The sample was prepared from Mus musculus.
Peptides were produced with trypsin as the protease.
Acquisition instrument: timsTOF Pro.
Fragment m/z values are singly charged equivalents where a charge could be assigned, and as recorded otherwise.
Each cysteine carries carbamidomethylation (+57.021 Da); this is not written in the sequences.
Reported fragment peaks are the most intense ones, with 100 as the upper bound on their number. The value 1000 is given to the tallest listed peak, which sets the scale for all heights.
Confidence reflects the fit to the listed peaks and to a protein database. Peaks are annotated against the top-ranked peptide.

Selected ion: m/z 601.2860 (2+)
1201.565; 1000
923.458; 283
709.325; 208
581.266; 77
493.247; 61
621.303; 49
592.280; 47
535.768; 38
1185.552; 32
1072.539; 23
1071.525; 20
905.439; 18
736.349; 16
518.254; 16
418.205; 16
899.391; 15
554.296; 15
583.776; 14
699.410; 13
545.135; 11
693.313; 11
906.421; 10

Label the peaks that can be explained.
418.205: y4 | 581.266: y5 | 709.325: y6 | 923.458: y7 | 535.768: y8++ | 493.247: b3 | 621.303: b4 | 899.391: b6 | 905.439: y7-H2O | 906.421: y7-NH3 | 592.280: p-H2O++ | 1201.565: p

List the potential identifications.
MFK[hydroxyisobutyryl]QYDAGR
How sure: probable, 90%